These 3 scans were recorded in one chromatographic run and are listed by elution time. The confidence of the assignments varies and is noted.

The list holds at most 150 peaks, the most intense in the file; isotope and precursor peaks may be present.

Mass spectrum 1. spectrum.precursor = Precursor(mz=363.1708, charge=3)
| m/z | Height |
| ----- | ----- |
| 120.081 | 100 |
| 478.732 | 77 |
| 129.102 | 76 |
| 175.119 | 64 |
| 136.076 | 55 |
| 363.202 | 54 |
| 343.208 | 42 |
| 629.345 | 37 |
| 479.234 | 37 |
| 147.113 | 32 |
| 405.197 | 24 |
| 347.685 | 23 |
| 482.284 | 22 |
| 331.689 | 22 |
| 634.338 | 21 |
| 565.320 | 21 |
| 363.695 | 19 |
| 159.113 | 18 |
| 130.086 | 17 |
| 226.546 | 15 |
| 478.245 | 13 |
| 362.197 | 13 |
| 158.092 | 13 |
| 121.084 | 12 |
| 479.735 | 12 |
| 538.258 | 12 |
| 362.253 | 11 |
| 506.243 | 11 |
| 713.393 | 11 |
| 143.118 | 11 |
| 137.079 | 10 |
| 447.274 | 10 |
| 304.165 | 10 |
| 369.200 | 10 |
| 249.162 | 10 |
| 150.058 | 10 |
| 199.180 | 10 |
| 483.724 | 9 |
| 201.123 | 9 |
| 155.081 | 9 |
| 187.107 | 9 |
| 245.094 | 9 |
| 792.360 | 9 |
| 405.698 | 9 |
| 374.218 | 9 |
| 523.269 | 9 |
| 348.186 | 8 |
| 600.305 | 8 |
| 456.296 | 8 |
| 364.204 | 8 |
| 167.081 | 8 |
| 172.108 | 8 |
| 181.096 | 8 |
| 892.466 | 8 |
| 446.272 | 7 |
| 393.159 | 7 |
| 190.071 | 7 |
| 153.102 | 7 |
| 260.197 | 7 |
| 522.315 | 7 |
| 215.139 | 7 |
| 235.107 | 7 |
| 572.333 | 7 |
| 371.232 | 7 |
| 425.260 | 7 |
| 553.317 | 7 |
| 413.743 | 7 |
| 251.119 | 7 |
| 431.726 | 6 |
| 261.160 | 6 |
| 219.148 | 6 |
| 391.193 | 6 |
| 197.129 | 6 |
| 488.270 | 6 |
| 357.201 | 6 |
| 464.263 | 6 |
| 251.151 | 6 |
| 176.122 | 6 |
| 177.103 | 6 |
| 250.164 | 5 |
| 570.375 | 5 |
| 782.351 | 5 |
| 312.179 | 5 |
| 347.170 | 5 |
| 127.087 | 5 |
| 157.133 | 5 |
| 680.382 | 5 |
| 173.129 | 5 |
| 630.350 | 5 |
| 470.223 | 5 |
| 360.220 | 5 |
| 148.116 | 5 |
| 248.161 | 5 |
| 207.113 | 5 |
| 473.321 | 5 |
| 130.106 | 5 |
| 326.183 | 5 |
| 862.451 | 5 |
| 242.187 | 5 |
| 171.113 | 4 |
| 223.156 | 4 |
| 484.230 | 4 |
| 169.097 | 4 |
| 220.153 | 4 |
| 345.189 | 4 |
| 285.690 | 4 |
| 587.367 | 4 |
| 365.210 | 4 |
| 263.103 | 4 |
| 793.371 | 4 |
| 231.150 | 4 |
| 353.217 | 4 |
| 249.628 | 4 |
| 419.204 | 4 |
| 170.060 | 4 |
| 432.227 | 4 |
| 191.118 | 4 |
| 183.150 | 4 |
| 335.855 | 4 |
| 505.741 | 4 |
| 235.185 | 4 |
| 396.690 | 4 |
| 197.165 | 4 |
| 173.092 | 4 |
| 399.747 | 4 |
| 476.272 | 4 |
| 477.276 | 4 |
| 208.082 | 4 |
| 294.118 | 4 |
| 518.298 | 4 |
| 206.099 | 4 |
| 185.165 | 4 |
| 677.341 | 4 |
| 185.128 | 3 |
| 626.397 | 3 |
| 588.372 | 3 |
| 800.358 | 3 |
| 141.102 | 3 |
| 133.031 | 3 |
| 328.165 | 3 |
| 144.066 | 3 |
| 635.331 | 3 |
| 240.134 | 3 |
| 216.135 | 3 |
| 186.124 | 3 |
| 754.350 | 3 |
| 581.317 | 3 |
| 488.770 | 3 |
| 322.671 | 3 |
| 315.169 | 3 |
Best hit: MFDRFSER (0.99)
Precursor neutral mass: 1086.491 Da
Stretches of unproven order: none
Peaks accounted for:
Imm-F: 120.081
Imm-F+i: 121.084
y1-NH3: 158.092
y1: 175.119
y1+i: 176.122
a2: 251.119
y2: 304.165
y5(2+): 347.685
y5(2+)+i: 348.186
y3: 391.193
y6(2+): 405.197
y6(2+)+i: 405.698
internal FDR: 419.204
y7-NH3(2+): 470.223
y7(2+): 478.732
y7(2+)+i: 479.234
y7(2+)+2i: 479.735
y4: 538.258
y5-NH3: 677.341
y6-NH3: 792.360
y6-NH3+i: 793.371

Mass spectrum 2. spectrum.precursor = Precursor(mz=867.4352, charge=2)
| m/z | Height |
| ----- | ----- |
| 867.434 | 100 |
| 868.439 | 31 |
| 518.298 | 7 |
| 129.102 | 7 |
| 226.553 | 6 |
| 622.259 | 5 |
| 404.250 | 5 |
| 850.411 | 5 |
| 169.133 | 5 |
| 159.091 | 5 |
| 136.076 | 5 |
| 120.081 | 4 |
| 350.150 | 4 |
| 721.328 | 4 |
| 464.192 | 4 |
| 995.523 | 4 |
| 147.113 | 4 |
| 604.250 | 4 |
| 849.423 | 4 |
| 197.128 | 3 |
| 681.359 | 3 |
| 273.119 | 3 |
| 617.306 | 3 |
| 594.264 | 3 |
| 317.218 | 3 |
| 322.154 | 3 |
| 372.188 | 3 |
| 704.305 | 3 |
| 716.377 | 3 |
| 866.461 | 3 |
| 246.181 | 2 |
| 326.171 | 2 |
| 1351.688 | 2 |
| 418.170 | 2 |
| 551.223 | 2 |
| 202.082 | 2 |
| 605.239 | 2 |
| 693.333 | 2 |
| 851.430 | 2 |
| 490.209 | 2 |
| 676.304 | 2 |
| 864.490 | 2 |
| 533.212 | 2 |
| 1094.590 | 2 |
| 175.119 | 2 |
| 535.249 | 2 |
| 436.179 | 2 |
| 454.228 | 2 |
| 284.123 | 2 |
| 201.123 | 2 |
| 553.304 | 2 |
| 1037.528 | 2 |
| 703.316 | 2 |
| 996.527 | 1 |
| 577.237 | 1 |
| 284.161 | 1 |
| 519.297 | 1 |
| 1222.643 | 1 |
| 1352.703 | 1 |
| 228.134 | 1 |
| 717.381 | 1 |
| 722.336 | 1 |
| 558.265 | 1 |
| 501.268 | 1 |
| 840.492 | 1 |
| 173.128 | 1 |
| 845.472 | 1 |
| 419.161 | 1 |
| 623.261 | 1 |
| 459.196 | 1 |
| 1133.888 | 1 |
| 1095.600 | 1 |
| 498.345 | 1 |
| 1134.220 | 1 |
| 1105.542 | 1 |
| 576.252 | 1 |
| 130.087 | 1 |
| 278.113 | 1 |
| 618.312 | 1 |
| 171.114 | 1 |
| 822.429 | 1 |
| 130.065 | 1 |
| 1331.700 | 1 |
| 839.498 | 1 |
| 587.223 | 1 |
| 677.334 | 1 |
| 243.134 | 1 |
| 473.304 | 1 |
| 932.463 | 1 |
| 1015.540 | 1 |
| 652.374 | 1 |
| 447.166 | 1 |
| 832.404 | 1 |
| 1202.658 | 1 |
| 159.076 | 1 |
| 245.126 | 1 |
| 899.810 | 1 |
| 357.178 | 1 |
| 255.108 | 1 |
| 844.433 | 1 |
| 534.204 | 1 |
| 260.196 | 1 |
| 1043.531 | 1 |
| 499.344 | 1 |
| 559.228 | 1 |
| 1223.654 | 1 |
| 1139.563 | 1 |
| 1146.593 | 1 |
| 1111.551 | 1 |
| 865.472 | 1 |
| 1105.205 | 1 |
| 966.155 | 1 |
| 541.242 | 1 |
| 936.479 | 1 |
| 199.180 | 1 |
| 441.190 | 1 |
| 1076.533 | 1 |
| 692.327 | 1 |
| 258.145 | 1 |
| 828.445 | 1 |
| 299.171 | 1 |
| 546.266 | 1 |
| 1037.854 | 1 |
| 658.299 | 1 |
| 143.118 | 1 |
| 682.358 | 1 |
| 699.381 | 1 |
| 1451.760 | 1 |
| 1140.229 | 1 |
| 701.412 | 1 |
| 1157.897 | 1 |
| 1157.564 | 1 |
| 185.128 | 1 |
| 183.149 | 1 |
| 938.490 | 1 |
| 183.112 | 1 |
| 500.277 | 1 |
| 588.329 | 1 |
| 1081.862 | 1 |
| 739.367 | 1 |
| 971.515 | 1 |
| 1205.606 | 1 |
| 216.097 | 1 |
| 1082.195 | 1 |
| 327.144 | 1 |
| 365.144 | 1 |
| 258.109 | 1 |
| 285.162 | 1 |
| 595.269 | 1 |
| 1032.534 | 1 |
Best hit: unidentified
Precursor neutral mass: 1732.856 Da

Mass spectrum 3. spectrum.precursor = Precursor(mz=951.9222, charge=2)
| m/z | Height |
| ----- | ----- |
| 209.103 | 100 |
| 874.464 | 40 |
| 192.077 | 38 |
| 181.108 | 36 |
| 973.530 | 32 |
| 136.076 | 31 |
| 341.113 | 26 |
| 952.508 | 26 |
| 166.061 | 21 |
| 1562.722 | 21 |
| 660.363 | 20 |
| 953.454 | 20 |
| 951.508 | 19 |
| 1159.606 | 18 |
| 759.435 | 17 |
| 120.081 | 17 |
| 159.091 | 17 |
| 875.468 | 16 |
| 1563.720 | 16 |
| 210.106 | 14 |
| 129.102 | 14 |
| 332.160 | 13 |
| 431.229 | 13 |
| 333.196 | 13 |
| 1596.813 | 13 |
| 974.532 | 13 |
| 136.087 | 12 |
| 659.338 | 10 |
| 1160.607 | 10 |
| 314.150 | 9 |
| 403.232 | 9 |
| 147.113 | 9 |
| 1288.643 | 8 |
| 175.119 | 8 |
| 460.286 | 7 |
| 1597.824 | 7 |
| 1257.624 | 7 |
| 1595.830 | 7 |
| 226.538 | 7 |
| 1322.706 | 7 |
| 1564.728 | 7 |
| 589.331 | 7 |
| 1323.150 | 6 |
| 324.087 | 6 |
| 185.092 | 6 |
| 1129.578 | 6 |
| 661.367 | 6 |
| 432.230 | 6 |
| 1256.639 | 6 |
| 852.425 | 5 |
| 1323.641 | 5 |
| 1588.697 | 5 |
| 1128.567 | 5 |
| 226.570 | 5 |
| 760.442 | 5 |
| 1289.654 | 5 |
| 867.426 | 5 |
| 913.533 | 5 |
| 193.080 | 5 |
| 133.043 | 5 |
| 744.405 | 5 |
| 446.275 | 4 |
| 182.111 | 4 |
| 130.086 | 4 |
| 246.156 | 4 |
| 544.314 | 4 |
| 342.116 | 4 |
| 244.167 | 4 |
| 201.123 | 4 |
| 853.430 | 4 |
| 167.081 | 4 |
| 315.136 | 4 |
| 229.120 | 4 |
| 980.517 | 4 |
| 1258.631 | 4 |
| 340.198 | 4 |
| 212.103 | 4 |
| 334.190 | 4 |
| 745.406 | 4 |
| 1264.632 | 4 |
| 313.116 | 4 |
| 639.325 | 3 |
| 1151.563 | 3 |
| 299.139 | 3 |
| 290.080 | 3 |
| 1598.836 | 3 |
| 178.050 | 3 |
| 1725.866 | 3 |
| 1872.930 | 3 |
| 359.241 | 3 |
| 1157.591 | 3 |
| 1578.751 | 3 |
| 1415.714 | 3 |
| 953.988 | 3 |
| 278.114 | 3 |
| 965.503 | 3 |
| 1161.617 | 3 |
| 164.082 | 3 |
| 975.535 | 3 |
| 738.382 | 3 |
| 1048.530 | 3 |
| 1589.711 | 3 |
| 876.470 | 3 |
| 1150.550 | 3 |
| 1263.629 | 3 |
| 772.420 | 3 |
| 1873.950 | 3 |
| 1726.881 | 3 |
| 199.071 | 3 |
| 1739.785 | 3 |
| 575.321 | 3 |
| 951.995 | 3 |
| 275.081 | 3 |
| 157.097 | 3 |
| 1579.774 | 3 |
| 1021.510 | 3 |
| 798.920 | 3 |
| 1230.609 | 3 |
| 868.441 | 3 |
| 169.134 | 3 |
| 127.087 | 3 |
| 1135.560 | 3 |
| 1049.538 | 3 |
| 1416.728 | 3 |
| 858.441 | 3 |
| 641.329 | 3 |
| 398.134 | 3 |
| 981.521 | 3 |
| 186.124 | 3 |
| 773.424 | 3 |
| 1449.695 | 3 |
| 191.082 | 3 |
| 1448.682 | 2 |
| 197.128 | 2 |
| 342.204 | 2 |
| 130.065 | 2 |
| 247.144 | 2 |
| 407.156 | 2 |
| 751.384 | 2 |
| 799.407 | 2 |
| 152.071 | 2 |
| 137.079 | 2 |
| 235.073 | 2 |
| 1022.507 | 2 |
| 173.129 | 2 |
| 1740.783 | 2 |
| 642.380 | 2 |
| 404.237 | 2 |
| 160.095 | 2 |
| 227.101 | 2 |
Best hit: no peptide assigned
Precursor neutral mass: 1901.830 Da

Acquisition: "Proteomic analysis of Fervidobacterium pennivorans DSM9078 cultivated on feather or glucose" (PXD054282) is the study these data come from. Taxon: Fervidobacterium pennivorans DSM 9078. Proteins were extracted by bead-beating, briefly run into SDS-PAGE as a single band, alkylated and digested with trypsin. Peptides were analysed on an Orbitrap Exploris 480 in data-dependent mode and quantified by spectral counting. Proteolysis was carried out with trypsin. Mass spectrometer: Orbitrap Exploris 480.